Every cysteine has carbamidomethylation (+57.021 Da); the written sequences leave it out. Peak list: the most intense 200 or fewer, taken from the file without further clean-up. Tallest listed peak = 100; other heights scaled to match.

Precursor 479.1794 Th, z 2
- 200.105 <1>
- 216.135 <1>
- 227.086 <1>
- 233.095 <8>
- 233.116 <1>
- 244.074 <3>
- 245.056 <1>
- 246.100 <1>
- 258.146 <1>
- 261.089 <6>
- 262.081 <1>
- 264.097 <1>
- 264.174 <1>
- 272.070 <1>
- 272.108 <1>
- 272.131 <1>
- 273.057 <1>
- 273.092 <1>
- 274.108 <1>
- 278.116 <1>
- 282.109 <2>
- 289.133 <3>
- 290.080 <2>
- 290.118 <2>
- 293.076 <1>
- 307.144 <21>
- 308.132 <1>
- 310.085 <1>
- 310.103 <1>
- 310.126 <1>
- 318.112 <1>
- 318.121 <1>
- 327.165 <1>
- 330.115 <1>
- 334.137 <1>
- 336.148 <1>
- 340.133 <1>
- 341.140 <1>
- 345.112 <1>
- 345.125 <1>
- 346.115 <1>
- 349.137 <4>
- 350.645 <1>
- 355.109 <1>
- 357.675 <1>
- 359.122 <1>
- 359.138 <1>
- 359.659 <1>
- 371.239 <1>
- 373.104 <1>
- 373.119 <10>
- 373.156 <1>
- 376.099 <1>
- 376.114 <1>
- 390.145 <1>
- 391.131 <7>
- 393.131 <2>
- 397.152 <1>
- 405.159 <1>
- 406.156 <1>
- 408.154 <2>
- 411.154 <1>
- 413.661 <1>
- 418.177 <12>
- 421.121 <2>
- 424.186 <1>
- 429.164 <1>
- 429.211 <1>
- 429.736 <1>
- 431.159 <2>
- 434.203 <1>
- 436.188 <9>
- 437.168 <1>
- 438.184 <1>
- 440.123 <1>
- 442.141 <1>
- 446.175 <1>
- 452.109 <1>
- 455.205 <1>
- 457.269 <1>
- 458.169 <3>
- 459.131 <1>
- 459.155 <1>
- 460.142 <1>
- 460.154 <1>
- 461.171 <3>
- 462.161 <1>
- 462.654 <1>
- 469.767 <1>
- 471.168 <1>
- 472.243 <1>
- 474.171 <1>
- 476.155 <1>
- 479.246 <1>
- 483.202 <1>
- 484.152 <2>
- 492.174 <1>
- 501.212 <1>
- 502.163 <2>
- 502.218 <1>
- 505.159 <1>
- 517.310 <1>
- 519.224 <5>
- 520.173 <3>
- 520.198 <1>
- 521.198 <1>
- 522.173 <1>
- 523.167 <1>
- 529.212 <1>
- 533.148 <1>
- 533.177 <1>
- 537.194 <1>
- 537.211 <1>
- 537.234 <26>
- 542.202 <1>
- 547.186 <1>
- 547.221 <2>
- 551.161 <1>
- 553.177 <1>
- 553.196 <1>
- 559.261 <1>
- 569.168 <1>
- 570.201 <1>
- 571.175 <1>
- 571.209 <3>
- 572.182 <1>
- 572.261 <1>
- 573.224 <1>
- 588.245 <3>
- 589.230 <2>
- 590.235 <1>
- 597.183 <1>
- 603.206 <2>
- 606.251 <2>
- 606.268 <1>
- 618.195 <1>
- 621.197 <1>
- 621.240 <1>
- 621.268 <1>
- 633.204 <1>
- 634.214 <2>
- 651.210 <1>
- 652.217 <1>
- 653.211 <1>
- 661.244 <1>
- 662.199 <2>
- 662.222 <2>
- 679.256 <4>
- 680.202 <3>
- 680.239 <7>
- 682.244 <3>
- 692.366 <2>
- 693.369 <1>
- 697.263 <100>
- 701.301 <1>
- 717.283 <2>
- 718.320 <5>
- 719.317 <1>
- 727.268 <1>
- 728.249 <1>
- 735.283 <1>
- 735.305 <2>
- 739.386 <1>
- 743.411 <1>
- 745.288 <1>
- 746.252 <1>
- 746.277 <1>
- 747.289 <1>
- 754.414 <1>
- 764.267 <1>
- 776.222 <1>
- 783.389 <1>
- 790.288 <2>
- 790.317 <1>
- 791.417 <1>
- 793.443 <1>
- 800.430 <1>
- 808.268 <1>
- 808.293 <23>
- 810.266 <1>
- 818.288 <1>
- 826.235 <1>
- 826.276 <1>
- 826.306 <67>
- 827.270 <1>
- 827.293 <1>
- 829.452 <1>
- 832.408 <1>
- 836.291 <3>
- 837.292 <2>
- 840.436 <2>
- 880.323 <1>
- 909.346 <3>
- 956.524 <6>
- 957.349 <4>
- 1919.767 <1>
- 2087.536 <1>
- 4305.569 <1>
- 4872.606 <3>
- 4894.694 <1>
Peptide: MECTECK (99%)
Mods: only the fixed ones
Chemical formula: C35H60N10O15S3
Matched intensity: 66%
Bonds covered: 5 of 6
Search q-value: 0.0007
Precursor neutral mass: 956.344 Da
Assignments:
y2 307.14
y3 436.19
y4 537.23
y5 697.26
y5^2 349.14
y6 826.31
y6^2 413.66
b2 261.09
b3 421.12
b4 522.17
b5 651.21
y2-18 289.13
y2-17 290.12
y3-18 418.18
y4-18 519.22
y5-18 679.26
y5-17 680.24
y5-18^2 340.13
y6-18 808.29
b5-18 633.20
a2 233.10
precursor 957.35
internal-EC-18 272.07
internal-EC 290.08
internal-ECT-18 373.12
internal-ECT 391.13
internal-ECTE 520.17
internal-CTEC 551.16

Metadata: The sample was obtained from Adineta vaga. Sample details: material: whole animal soluble protein extract. The protease here was trypsin. These spectra were measured on timsTOF Pro.